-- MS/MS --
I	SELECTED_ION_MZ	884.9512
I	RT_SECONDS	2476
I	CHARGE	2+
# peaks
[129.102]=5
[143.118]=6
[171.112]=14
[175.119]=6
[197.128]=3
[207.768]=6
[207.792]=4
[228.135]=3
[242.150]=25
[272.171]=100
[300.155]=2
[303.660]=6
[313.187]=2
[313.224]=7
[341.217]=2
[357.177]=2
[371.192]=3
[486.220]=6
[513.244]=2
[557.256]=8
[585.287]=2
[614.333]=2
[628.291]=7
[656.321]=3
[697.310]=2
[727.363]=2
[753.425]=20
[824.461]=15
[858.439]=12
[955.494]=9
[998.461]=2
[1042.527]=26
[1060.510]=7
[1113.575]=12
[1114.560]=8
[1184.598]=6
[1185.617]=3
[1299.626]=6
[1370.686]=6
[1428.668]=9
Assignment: VAAVEDAASMAPIVGDPR (confident, 99%)
Mods: none; Molecular formula: C75H125N21O26S; Calculated mass: 1767.8825 Da; Intensity explained: 75%; From protein: Chromosome partitioning protein ParB (C5615_35985, A0A2S8I1S3); Measured neutral mass: 1767.888 Da; Order taken from the database: V1-A2, P12-D16
Fragment assignments:
mz,ion
143.118,a2
171.112,b2
175.119,y1
242.150,b3
272.171,y2
300.155,AVE internal
313.224,a4
341.217,b4
371.192,AAVE internal
585.287,b6
656.321,b7
727.363,b8
753.425,y7
824.461,y8
955.494,y9
998.461,b11-H2O
1042.527,y10
1113.575,y11
1184.598,y12
1299.626,y13
1428.668,y14

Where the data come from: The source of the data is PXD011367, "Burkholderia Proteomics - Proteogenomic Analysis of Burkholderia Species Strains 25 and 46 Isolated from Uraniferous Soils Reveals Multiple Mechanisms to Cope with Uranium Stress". Species: Burkholderia sp. H5.7(2011). Sample details: strain: SRS-46; genome: SAMN08567954; material: cells; treatment: uranyl nitrate; dose: 1000 µM uranium; time: 1 day; medium: 4 M medium with 0.04% yeast extract. The peptides come from proteins digested with trypsin. The peptides were measured on Q Exactive.